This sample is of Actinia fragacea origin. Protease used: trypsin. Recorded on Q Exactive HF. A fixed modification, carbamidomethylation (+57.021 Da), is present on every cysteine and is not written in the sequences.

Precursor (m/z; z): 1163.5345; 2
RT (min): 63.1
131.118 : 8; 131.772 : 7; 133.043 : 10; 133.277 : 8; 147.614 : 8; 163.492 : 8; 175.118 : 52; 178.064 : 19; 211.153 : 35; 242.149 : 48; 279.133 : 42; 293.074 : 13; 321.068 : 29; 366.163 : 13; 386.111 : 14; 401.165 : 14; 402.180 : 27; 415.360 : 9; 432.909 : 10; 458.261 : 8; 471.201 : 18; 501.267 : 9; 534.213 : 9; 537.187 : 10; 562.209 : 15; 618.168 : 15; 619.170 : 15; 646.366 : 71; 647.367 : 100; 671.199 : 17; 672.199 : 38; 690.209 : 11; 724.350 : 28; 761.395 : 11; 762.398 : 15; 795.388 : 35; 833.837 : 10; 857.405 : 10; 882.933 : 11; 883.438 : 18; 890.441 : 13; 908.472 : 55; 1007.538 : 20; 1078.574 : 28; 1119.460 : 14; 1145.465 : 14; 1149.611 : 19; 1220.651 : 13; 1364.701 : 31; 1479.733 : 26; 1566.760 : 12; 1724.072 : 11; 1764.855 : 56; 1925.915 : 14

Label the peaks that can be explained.
724.350,y6
795.388,y7
908.472,y8
1007.538,y9
1078.574,y10
1149.611,y11
1220.651,y12
1364.701,y14
1479.733,y15
1566.760,y16
1764.855,y18
882.933,y18++
242.149,b2
402.180,b3
562.209,b4
534.213,a4
401.165,int PTSD
133.043,immonium C(cam)
883.438,y18++ M+1

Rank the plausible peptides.
* LQCCPTSDGSAAAVLASEDFVK (99%)

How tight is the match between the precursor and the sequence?
The error is -3.1 ppm relative to the theoretical m/z of 1163.5381.

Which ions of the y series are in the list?
y6, y7, y8, y9, y10, y11, y12, y14, y15, y16 and y18.

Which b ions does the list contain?
b2, b3 and b4.

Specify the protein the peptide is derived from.
Sterol carrier protein 2 (LOC116302758, A0A6P8IMF4, Actinia tenebrosa), residues 213 to 234.